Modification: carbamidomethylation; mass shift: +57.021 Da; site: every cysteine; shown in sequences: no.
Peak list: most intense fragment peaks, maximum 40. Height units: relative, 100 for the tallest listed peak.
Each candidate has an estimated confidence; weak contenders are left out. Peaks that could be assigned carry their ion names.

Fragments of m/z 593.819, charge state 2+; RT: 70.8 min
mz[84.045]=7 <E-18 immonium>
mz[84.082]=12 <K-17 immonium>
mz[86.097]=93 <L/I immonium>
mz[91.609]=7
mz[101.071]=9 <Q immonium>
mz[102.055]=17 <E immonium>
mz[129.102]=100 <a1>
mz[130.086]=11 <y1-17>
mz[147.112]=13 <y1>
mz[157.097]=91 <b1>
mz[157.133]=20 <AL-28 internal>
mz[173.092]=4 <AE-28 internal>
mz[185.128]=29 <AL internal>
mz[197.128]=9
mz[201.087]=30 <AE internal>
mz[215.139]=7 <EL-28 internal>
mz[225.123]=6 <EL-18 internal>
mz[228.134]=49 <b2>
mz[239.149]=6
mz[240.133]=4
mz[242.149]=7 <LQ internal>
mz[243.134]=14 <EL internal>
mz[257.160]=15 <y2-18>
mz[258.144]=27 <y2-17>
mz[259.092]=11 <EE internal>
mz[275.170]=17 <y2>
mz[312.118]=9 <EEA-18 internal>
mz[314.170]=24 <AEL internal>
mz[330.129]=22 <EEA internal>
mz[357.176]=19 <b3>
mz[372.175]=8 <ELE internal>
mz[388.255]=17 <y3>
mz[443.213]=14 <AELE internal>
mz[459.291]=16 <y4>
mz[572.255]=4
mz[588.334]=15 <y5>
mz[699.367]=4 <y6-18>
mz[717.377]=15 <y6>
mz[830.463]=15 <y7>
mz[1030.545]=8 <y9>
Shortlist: {"[+43.0058]-LAELEEALQK": "90%"}
Elemental formula: C51H87N13O19
Monoisotopic mass: 1185.6241 Da
Share of listed intensity explained: 96%
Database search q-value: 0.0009
Residues the ladder does not order: none

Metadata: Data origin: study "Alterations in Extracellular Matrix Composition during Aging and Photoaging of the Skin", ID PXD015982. The origin of the sample is Homo sapiens. Cleavage enzyme: trypsin. The measurements were made on LTQ Orbitrap Velos.